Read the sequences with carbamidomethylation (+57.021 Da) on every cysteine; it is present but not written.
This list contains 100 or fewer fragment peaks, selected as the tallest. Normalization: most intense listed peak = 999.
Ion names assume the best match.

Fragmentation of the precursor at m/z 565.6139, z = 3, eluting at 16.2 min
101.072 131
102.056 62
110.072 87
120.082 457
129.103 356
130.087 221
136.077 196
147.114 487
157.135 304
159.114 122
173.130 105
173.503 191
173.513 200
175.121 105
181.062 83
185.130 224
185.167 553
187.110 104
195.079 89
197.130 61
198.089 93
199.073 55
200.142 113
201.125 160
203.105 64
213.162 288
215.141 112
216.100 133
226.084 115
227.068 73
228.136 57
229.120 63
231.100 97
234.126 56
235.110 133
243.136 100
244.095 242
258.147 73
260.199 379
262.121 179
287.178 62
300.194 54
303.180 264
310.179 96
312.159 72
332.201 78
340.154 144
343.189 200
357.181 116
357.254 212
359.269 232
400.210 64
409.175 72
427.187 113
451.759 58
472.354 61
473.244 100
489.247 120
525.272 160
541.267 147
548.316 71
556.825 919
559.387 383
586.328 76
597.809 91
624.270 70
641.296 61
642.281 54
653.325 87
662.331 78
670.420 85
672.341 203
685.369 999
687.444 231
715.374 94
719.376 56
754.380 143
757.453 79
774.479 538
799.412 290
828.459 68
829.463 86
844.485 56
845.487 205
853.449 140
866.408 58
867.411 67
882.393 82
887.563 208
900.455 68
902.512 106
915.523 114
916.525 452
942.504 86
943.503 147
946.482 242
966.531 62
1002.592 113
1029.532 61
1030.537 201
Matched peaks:
- 147.11: y1+ +K
- 882.39: y7+
- 541.27: y9++ +AK
- 597.81: y10++ +L
- 662.33: y11++ +E
- 129.10: y1-H2O+
- 130.09: y1-NH3+
- 258.15: y2-NH3+
- 653.33: y11-H2O++
- 102.06: a1+
- 231.10: a2+
- 101.07: immonium Q
- 120.08: immonium F
Top candidate: EEIELAKDTEDFQK
Match probability: 0.75

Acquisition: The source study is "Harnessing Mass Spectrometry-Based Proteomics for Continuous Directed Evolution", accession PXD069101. Sample: Saccharomyces cerevisiae. Sample conditions: method: nano C18 LC, Orbitrap Fusion DDA, label-free. Peptides were generated by digestion with trypsin. Fragmentation type: HCD.